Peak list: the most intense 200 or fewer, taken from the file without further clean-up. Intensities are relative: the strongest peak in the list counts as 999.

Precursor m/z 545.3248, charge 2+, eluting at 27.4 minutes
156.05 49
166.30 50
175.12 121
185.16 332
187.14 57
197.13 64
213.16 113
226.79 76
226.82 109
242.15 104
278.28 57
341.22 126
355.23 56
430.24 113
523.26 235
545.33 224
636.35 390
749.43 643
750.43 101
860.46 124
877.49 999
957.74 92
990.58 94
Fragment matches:
175.12 y1
185.16 a2
213.16 b2
242.15 int LQ
341.22 b3
523.26 y4
545.33 parent^2+
636.35 y5
749.43 y6
860.46 y7-NH3
877.49 y7
990.58 y8
Matches:
  VLQLINAYR: 0.99
PTMs: none
Formula: C50H84N14O13
Calculated mass: 1088.6342 Da
Precursor error: +0.8 ppm
Explained intensity: 81%
Precursor neutral mass: 1088.635 Da
Order not shown by the fragments: N6-Y8

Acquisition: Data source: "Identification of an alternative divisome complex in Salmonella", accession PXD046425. The biological source of the sample is Salmonella enterica subsp. enterica serovar Typhimurium str. SL1344. Cleaved with trypsin. The measurements were made on Orbitrap Exploris 240.